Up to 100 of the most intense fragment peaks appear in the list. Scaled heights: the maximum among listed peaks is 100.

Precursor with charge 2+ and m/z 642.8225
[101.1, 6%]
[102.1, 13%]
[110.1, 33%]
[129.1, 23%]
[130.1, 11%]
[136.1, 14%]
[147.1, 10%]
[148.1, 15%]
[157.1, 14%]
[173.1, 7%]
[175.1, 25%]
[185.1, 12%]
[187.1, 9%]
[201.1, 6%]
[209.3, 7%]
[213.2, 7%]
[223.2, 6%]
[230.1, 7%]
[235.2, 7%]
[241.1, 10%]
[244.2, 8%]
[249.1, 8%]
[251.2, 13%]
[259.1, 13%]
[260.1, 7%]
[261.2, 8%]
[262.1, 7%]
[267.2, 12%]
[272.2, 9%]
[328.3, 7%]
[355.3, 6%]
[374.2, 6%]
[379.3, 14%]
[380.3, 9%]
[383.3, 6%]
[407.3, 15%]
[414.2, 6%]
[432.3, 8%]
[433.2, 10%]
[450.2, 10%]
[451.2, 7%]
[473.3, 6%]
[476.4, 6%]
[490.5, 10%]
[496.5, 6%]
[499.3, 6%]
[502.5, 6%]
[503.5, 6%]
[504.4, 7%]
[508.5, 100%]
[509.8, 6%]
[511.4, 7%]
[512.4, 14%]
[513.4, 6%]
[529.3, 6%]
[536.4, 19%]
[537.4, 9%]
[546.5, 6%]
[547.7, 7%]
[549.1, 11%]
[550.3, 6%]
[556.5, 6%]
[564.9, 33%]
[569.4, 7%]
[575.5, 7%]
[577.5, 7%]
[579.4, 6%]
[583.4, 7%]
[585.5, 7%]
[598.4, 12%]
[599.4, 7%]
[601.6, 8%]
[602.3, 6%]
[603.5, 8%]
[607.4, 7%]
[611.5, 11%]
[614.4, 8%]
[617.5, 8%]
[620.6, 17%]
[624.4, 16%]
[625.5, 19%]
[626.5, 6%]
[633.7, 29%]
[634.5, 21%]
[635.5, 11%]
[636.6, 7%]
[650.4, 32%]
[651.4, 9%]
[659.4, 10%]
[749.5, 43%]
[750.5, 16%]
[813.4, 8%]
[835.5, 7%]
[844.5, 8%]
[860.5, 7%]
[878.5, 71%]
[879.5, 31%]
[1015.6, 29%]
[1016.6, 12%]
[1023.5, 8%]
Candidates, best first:
  GVLHEVTVC(+57.02)DR | 0.99
Precursor mass error: +1.0 ppm; Explained intensity: 44%; Backbone bonds with an ion: 8 of 10; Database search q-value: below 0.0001; Protein: DnaJ domain-containing protein (TGME49_244350, S8F426); Precursor neutral mass: 1283.630 Da; Stretches of unproven order: T7-V8, C9-D10
Matched peaks: immonium H (110.1) | b2 (157.1) | y1 (175.1) | y2-H2O (272.2) | a4 (379.3) | b4 (407.3) | y3-H2O (432.3) | y3 (450.2) | y8^2 (508.5) | b5 (536.4) | y9^2 (564.9) | y10^2 (614.4) | b6-H2O (617.5) | y5 (650.4) | y5 M+1 (651.4) | y6 (749.5) | y6 M+1 (750.5) | b8 (835.5) | y7-H2O (860.5) | y7 (878.5) | y7 M+1 (879.5) | y8 (1015.6) | y8 M+1 (1016.6)

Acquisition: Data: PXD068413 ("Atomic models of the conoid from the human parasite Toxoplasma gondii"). Species sampled: Toxoplasma gondii. The protein sample was treated with trypsin for digestion. For these measurements the instrument was Orbitrap Eclipse. Fragment m/z values are accurate only to about 0.5.